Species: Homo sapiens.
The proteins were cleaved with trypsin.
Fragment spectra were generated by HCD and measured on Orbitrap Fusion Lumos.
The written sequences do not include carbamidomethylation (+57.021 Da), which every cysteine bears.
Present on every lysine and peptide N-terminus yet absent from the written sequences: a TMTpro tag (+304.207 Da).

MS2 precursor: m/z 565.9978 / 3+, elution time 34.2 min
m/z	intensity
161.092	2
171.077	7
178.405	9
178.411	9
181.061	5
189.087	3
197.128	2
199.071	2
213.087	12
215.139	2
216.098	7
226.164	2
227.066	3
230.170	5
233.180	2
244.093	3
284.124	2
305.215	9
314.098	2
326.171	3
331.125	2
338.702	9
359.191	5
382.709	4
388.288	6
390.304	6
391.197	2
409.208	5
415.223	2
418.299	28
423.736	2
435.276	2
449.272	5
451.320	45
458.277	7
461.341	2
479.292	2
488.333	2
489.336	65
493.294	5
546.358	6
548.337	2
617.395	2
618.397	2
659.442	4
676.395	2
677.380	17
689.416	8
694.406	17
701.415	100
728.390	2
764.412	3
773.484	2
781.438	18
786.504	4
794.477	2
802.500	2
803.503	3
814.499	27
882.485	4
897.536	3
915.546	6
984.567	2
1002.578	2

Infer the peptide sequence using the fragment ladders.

The precursor's neutral mass is 1694.972 Da, given m/z 565.9978 and charge 3+.

y series, C-terminal residue first, counted from water plus a proton (19.018):
y1 451.320: +432.302 = K(+304.21)
y3 694.406: +243.086 = a gap, perhaps D + Q, or E + N, or G + W
y4 781.438: +87.032 = S
y5 882.485: +101.047 = T
Remainder from the last y ion to MH+: 813.49 = a gap, not read here

Take a proton (1.007) as the start and read the b series from the N-terminus:
b1 418.299: +417.292 = L/I with the terminal +304.21
b2 489.336: +71.037 = A
b4 701.415: +212.079 = a gap, perhaps D + P
b5 814.499: +113.084 = L/I
b6 915.546: +101.047 = T
b7 1002.578: +87.032 = S
From the final b ion to the whole peptide (MH+ minus water): 675.39 = a gap, not read here

These singly charged ions give only part of the sequence: LA[212.079 Da]LTS[243.086 Da]K. L is written for L/I.

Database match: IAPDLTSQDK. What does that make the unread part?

Gap 212.079 -> PD (212.080)
Gap 243.086 -> QD (243.086)
Calculated mass 1694.970 Da; observed 1694.972 Da.

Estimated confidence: almost certain, 99%
Peak annotations:
701.415  b4
489.336  b2
451.320  y1
418.299  b1
814.499  b5
781.438  y4
677.380  y3-NH3
694.406  y3
213.087  internal-PD
338.702  y3-H2O^2
305.215  tag ion
216.098  internal-SQ
171.077  internal-TS-H2O
915.546  b6
390.304  a1
882.485  y5
382.709  y4-NH3^2
786.504  a5
764.412  y4-NH3
326.171  internal-PDL
244.093  internal-QD
897.536  b6-H2O
189.087  internal-TS
331.125  internal-SQD
161.092  internal-TS-CO
215.139  internal-LT
984.567  b7-H2O
1002.578  b7
226.164  y1^2
676.395  y3-H2O
461.341  a2
197.128  internal-LT-H2O
548.337  y2-H2O
284.124  internal-APD